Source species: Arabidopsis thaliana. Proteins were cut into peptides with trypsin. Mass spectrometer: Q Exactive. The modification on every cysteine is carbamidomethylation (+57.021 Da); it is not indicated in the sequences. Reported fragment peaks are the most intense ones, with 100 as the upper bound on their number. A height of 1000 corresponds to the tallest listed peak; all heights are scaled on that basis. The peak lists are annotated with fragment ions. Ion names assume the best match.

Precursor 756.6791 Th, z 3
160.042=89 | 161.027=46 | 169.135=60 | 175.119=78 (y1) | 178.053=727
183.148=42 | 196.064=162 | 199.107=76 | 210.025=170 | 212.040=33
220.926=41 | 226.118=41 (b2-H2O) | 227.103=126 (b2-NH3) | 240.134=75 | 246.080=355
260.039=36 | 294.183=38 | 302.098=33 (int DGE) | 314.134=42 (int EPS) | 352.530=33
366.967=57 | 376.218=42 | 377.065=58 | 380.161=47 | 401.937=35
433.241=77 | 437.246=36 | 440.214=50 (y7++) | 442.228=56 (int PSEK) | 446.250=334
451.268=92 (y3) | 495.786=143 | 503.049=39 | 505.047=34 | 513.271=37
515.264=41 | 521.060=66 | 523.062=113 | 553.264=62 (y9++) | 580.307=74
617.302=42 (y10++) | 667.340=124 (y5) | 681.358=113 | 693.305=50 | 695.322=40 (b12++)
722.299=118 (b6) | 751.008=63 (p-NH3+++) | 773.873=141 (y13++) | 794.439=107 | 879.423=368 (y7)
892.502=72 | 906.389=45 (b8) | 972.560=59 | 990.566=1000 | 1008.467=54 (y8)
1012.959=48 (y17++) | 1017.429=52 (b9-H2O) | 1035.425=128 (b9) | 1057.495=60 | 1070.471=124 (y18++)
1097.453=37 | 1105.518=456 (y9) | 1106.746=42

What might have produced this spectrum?
KDGEYEPSEKPEPDTDYIR [99%]

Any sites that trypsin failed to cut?
1 (after K1).

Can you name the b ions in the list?
b6, b8, b9 and b12.